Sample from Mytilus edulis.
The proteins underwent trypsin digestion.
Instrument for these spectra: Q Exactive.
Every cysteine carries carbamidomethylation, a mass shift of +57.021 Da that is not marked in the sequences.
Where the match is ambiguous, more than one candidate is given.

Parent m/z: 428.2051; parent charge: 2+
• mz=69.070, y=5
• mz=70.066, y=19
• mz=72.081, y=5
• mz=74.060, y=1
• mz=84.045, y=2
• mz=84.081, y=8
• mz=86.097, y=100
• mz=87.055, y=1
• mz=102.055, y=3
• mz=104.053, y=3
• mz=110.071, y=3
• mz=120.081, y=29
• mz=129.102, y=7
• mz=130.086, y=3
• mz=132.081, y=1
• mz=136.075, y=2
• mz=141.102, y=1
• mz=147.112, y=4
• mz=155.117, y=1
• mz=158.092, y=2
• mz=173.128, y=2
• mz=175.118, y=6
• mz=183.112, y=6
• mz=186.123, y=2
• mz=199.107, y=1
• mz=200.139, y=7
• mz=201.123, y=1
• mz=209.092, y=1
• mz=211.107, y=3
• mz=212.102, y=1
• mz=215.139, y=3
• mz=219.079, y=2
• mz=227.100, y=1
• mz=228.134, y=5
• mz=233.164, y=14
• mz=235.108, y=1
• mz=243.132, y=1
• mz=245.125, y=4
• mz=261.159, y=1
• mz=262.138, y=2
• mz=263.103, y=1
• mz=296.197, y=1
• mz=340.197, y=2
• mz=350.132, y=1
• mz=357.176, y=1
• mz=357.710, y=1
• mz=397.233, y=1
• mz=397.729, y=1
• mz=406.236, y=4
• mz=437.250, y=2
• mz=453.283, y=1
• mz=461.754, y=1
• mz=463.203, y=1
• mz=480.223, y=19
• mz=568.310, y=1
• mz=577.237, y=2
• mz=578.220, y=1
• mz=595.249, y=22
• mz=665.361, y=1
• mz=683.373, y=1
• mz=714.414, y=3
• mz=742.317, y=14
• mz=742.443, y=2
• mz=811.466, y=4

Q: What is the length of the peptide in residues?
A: Its length is 7 residues.

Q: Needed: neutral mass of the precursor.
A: Mass (neutral) 854.396 Da, computed as (m/z − 1.00728) × 2.

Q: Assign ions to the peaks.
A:
mz,ion
86.097,L/I immonium
120.081,F immonium
595.249,y(5)
480.223,y(4)
233.164,a(2)
742.317,y(6)
175.118,y(1)
245.125,y(2)-17
104.053,M immonium
158.092,y(1)-17
577.237,y(5)-18
219.079,int SM
578.220,y(5)-17
350.132,int FDS
261.159,b(2)
263.103,int FD
235.108,int FD-28

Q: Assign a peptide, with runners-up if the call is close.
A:
- IFDSMSR 90%

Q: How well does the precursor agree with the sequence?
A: The deviation from the calculated m/z of 428.2051 is 0.0 ppm.

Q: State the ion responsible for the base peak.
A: Ion: L/I immonium. m/z: 86.097. Corresponds to the immonium ion of leucine or isoleucine.

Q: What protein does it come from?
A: isocitrate dehydrogenase (NAD(+)) (MEDL_51462, A0A8S3TZL8), residues 85 to 91.

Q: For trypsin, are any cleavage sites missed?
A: Missed sites: 0.